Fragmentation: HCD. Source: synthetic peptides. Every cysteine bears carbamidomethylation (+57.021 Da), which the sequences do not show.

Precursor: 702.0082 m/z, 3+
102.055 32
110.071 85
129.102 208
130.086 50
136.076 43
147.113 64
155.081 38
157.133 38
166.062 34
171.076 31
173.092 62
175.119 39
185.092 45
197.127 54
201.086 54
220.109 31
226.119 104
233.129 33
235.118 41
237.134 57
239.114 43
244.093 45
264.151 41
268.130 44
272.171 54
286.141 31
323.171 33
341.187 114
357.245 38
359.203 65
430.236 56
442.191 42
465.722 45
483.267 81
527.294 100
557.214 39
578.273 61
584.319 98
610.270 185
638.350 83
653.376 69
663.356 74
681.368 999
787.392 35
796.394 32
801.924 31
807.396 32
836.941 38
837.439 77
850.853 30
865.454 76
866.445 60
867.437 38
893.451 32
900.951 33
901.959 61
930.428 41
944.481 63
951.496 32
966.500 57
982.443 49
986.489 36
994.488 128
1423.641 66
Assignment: RPQTPTPSEQDADPGPASPR [near certain, 99%]
PTMs: none
Bond coverage: 13 of 19
Peak assignments: 102.055 = immonium E, 155.081 = internal PG, 175.119 = y1, 185.092 = internal PS, 226.119 = internal PQ, 233.129 = b4-H2O^2, 237.134 = b2-NH3, 244.093 = internal QD, 264.151 = y5^2, 268.130 = internal TPS-H2O, 272.171 = y2, 286.141 = internal TPS, 323.171 = internal PGPA, 341.187 = b6^2, 359.203 = y3, 430.236 = y4, 442.191 = internal PSEQ, 483.267 = b4, 527.294 = y5, 584.319 = y6, 653.376 = a6, 663.356 = b6-H2O, 681.368 = b6, 796.394 = y8, 865.454 = b8, 867.437 = y9, 966.500 = a9, 994.488 = b9, 1423.641 = b13